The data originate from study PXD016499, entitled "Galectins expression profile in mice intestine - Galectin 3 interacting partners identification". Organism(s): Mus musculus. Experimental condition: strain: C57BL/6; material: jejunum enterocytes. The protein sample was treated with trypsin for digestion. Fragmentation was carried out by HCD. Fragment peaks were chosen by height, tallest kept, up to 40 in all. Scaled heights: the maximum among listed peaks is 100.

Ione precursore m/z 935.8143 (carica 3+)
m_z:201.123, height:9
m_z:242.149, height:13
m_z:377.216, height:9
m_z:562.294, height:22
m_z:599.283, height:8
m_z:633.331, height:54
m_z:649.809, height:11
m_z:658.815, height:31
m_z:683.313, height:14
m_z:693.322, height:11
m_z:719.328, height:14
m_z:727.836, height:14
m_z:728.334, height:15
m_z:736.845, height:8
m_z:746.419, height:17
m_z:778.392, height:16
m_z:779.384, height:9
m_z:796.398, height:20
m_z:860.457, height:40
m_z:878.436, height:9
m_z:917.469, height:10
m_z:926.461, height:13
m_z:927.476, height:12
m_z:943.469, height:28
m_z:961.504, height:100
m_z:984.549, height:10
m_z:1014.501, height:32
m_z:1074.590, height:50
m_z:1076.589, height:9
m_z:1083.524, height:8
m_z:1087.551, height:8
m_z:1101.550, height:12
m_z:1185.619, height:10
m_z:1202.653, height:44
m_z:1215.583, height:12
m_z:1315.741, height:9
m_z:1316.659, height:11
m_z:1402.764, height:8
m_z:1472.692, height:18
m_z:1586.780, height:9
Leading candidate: [+26.0157]-FAAEHTIFASNTSSLQITNIANATTR
Reliability: 0.85
Modifications: an acetaldehyde adduct on the N-terminus
Mass error: +4.2 ppm
Explained intensity: 83%
Backbone bonds with an ion: 18 of 25
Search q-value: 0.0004
Residues whose order the peaks leave open: A2-T6, N22-A23, T24-R26
Interpreted peaks:
ion	m/z
int SL	201.123
int LQ	242.149
y3	377.216
y5	562.294
b11-H2O²⁺	599.283
y6	633.331
b12-H2O²⁺	649.809
b12²⁺	658.815
b6	683.313
b13-H2O²⁺	693.322
b14-H2O²⁺	736.845
y7	746.419
b7-H2O	778.392
b7	796.398
y8	860.457
b8	943.469
y9	961.504
b9	1014.501
y10	1074.590
b10-H2O	1083.524
b10	1101.550
y11-NH3	1185.619
y11	1202.653
b11	1215.583
y12	1315.741
y25²⁺	1316.659
y13	1402.764
b14-H2O	1472.692